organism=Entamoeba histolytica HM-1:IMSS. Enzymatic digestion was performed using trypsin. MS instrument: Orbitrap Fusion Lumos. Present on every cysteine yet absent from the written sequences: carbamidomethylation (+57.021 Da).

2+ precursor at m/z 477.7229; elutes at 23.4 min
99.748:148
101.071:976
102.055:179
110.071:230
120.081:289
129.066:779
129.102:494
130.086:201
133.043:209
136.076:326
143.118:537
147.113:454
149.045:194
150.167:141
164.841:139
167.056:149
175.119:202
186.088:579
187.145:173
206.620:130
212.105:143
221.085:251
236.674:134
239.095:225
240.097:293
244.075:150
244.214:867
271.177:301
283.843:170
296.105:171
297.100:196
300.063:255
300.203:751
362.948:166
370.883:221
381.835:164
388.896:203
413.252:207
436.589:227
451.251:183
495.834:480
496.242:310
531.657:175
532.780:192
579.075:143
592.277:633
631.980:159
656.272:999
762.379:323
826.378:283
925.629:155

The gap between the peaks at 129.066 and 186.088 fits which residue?
Gap: 57.022 | Match: glycine (G) | Residue mass: 57.021

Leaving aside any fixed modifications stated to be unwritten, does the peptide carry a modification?
Yes, this peptide has oxidation on M7.

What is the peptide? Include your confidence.
#1 GAGLCTM(+15.99)TK	confident, 99%

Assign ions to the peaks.
101.071,a2
129.066,b2
129.102,y1-H2O
130.086,y1-NH3
133.043,imm(C(cam))
147.113,y1
186.088,b3
496.242,y4
592.277,y5-CH4SO
656.272,y5
762.379,y7-CH4SO
826.378,y7

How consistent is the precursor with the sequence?
The deviation from the calculated m/z of 477.7228 is +0.2 ppm.